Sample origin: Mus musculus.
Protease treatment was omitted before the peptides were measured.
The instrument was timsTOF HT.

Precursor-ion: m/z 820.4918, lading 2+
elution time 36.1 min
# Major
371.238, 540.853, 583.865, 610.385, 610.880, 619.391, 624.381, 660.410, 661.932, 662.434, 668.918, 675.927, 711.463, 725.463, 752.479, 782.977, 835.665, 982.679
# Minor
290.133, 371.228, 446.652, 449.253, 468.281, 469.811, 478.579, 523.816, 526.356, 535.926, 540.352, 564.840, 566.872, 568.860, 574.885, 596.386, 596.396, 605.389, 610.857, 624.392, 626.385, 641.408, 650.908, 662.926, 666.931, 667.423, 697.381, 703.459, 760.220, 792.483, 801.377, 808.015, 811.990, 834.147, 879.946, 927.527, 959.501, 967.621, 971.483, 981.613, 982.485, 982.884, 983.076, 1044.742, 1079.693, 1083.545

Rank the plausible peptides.
TLRPGVKLTLSALVDG, secure

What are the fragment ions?
675.927: b13++
782.977: b15++
725.463: b14++
371.238: b3
619.391: b12++
624.381: b6
752.479: b7
610.880: b12-NH3++
583.865: b11++
610.385: b12-H2O++
290.133: y3
666.931: b13-H2O++
1079.693: b10
811.990: p-NH3++
540.352: b10++
371.228: int(SALV)
596.386: a6
667.423: b13-NH3++

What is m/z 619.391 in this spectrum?
m/z 619.391 = b12++; the first 12 residues (TLRPGVKLTLSA), charge 2+.

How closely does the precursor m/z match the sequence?
Theoretical m/z 820.4907; mass error +1.3 ppm.

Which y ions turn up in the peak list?
y3.